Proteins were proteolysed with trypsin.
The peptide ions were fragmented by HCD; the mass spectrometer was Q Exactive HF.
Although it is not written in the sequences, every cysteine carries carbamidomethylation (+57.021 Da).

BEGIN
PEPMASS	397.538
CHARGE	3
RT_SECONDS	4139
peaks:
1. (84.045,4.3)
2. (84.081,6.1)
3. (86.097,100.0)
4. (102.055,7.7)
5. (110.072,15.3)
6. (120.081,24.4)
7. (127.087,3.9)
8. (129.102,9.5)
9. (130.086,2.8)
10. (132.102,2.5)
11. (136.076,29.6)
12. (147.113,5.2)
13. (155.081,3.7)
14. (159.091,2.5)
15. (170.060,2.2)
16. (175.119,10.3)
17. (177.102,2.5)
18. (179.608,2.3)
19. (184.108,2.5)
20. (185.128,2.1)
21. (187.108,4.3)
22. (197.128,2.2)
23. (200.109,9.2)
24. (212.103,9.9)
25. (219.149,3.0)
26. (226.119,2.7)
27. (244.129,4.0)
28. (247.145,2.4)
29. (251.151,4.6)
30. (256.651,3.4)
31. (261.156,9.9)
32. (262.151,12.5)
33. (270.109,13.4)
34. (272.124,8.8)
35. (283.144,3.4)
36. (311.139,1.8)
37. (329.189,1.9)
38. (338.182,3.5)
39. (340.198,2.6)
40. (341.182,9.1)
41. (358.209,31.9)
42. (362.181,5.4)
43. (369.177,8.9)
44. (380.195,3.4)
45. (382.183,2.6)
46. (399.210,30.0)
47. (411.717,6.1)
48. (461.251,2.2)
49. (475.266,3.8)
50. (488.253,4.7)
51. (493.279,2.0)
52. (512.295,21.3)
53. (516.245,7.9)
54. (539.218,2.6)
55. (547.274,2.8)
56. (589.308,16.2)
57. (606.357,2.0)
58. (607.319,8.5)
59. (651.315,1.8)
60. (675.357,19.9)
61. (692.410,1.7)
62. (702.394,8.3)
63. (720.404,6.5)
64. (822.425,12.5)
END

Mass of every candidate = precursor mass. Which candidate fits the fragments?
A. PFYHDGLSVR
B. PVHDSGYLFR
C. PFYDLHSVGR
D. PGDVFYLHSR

D, PGDVFYLHSR. The b and y ions that match come to 2 for A, 3 for B, 2 for C and 16 for D.

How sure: 99%
Matched peaks: immonium L/I at 86.097, y3 at 399.210, immonium Y at 136.076, immonium F at 120.081, y4 at 512.295, y5 at 675.357, immonium H at 110.072, b3 at 270.109, y6 at 822.425, y2 at 262.151, y1 at 175.119, y3++ at 200.109, a4 at 341.182, b4 at 369.177, int. GDV at 272.124, b5 at 516.245, y6++ at 411.717, a5 at 488.253, int. LH at 251.151, a2 at 127.087, b2 at 155.081, y5++ at 338.182, int. FY-CO at 283.144, y4++ at 256.651, int. VF-CO at 219.149, y9++ at 547.274, y3-NH3 at 382.183, int. VF at 247.145, y7++ at 461.251, int. FY at 311.139